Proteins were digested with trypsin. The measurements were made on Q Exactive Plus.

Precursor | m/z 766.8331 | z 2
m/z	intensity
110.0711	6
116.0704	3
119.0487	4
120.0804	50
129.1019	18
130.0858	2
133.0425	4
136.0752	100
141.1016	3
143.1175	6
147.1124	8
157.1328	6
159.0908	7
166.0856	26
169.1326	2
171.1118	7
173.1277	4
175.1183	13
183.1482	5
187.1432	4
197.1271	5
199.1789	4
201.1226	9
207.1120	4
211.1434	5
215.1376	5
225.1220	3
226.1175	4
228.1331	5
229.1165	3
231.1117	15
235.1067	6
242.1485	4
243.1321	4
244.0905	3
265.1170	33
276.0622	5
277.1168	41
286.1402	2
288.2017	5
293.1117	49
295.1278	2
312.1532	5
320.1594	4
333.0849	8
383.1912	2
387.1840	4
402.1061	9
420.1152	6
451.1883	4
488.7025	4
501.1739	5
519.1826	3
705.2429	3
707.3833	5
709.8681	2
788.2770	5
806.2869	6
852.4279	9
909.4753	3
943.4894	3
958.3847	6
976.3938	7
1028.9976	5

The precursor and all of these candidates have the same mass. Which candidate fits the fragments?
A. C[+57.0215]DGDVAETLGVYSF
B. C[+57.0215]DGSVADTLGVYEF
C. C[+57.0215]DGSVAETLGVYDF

Chosen: B (C[+57.0215]DGSVADTLGVYEF). b and y ions that find a matching peak: 3 for A, 9 for B and 5 for C.

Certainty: 99%
Explained peaks: 120.0804 immonium F, 133.0425 a1, 136.0752 immonium Y, 143.1175 internal VA-CO, 166.0856 y1, 171.1118 internal VA, 187.1432 internal TL-CO, 197.1271 internal TL-H2O, 215.1376 internal TL, 265.1170 internal YE-CO, 276.0622 b2, 277.1168 y2-H2O, 293.1117 internal YE, 295.1278 y2, 320.1594 internal GVY, 333.0849 b3, 387.1840 internal VADT, 402.1061 b4-H2O, 420.1152 b4, 501.1739 b5-H2O, 519.1826 b5, 705.2429 b7, 788.2770 b8-H2O, 806.2869 b8, 958.3847 b10-H2O, 976.3938 b10